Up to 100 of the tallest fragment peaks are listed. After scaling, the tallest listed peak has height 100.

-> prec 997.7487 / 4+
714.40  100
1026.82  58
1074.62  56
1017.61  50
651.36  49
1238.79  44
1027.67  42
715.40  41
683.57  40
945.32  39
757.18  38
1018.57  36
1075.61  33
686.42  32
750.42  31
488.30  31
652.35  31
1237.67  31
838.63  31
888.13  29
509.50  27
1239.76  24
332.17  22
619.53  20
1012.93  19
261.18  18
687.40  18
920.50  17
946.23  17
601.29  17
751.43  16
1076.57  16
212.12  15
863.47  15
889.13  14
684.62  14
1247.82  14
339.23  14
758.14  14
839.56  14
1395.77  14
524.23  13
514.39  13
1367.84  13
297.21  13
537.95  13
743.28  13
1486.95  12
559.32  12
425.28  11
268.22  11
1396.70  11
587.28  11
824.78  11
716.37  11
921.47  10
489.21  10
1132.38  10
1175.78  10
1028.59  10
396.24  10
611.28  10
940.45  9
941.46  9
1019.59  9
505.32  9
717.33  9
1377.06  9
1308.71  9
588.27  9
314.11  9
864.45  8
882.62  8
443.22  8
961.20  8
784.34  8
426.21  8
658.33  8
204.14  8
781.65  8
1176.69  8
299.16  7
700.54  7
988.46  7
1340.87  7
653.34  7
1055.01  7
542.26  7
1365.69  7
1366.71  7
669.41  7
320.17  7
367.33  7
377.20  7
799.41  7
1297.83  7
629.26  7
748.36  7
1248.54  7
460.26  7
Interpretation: YRGSHIPESPLQFYVNYPNSGSVSAYGPGLVYGVANK
Confidence: almost certain
Modifications: none; Chemical formula: C183H267N47O54; Theoretical neutral mass: 3986.9592 Da; Error: +1.6 ppm; Intensity explained: 63%; Bond coverage: 26 of 36; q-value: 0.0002; From protein: Filamin-B (Flnb, Q80X90); Protein positions: 1802-1838; Precursor neutral mass: 3986.966 Da
Annotated peaks:
y2 261.18
y3 332.17
y5 488.30
y6 651.36
y7 750.42
y8 863.47
y9 920.50
y10 1017.61
y10^2 509.50
y11 1074.62
y11^2 537.95
y13 1308.71
y14 1395.77
y24^2 1238.79
b2 320.17
b3 377.20
b5 601.29
b6 714.40
b8 940.45
b9^2 514.39
b12 1365.69
b12^2 683.57
b13^2 757.18
b14^2 838.63
b15^2 888.13
b16^2 945.32
b17^2 1026.82
b19^2 1132.38
b20^3 784.34
b22^2 1247.82
b24^2 1340.87
a6 686.42
b11^2 or y12^2 619.53
b20^2 or y33^3 1175.78
y12 or b11 1237.67
y5 isotope 489.21
b6 isotope 715.40
y7 isotope 751.43
y8 isotope 864.45
y9 isotope 921.47
y10 isotope 1018.57
y11 isotope 1075.61
b12 isotope 1366.71
y14 isotope 1396.70

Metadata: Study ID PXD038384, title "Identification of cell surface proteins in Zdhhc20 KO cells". The sample originates from Mus musculus. Digestion: trypsin. Setup: Orbitrap Fusion Lumos, HCD. Fragments were measured at unit resolution, so match them within 0.5 m/z.